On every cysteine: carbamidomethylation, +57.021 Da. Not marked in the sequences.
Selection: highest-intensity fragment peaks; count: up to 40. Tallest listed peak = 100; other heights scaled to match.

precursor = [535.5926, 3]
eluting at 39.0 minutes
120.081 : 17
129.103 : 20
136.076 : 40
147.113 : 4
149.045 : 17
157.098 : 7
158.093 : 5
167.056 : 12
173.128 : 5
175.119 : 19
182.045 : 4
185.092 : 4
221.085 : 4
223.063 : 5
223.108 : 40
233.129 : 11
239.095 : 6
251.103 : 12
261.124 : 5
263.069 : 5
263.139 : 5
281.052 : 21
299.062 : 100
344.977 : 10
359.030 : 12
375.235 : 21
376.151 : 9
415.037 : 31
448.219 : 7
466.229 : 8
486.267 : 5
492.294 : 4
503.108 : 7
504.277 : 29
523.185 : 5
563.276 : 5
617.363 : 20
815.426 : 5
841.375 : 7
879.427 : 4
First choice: KSYSPYDM(+15.99)LESIR
Probability correct: 0.99
Mods: oxidation on M8
Formula: C70H109N17O24S
Precursor mass error: +0.5 ppm
Intensity explained: 33%
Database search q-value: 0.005
Observed mass: 1603.756 Da
Cleavage: one end was not made by the enzyme
Order taken from the database: K1-S4, P5-Y6, S11-I12
Interpreted peaks: [(175.119, "y1"), (375.235, "y3"), (504.277, "y4"), (617.363, "y5"), (879.427, "y7"), (466.229, "b4"), (841.375, "b7"), (158.093, "y1-17"), (486.267, "y4-18"), (815.426, "y7-64"), (448.219, "b4-18"), (376.151, "int PYD"), (523.185, "int PYDM(+15.99)"), (136.076, "imm. Y")]

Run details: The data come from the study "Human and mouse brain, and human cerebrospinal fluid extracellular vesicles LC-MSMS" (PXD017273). Species listed for the study: Homo sapiens and Mus musculus. Enzyme: trypsin. Acquisition: HCD on Q Exactive HF.